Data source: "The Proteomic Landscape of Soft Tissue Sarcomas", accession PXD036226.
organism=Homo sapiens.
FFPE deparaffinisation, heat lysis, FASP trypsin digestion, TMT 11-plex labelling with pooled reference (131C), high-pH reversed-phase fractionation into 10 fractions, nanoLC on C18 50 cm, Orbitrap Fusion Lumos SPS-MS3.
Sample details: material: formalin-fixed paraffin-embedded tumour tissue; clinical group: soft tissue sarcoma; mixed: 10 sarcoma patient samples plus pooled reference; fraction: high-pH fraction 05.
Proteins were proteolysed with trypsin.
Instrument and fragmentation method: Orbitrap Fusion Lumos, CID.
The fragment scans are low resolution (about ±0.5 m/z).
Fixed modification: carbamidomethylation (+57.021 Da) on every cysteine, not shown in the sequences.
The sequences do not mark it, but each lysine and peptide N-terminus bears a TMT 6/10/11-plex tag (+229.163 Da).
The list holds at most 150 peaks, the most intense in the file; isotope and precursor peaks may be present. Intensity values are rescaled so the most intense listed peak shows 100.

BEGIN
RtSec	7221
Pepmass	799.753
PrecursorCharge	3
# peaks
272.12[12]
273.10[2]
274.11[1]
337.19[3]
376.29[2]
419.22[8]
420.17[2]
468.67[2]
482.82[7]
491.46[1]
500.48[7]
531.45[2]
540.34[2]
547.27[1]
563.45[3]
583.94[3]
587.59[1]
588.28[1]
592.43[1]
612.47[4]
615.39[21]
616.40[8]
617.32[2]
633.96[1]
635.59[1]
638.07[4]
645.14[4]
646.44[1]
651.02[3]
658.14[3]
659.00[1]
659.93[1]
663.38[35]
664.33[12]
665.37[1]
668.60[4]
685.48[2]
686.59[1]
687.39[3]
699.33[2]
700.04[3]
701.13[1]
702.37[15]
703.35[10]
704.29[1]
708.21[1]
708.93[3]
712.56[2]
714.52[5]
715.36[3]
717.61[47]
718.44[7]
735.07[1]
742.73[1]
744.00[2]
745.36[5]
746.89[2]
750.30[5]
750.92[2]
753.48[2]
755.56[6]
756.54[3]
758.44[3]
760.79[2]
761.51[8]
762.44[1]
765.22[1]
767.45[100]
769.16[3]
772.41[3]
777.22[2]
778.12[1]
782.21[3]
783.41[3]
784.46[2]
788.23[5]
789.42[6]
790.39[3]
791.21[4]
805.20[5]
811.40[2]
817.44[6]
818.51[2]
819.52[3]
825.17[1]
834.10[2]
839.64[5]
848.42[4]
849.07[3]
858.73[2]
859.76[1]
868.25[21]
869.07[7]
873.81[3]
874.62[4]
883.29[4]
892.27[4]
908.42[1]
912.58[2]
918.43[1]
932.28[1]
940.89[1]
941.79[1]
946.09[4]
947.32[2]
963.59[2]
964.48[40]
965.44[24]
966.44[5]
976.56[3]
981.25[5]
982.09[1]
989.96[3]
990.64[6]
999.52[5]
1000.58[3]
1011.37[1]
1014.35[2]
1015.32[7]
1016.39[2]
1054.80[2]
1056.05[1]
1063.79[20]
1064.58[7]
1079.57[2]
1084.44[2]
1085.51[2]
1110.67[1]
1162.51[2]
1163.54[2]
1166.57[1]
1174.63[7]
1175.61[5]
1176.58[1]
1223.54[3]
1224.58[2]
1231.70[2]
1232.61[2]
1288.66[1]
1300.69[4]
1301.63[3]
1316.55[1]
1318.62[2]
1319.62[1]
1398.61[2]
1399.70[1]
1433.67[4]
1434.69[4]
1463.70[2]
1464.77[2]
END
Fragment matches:
- 272.12: y2
- 419.22: y3
- 615.39: y5
- 702.37: y6
- 789.42: y7
- 999.52: y9
- 583.94: y10^2
- 1223.54: y11
- 612.47: y11^2
- 1433.67: y13
- 717.61: y13^2
- 868.25: y16^2
- 663.38: b5
- 817.44: b7
- 964.48: b8
- 1174.63: b10
- 848.42: b15^2
- 989.96: b18^2
- 1063.79: b19^2
- 772.41: y7-NH3
- 1300.69: b12-H3PO4
- 699.33: b13-H3PO4^2
- 767.45: prec-H3PO4^3
- 420.17: y3 iso1
- 664.33: b5 iso1
- 790.39: y7 iso1
- 818.51: b7 iso1
- 965.44: b8 iso1
- 1000.58: y9 iso1
- 1175.61: b10 iso1
- 1224.58: y11 iso1
- 1301.63: b12-H3PO4 iso1
- 1434.69: y13 iso1
Peptide: TFGGAPGFPLGS(+79.97)PLSSPVFPR, 99%
Molecular formula: C107[13C]4H167N25[15N]O31P
Cleavages seen: 11 of 20
Taxon: Homo sapiens
Precursor neutral mass: 2396.237 Da
Order not fixed by the main ion series: T1-A5, P6-G7, P9-L10, P13-L14, P17-V18, P20-R21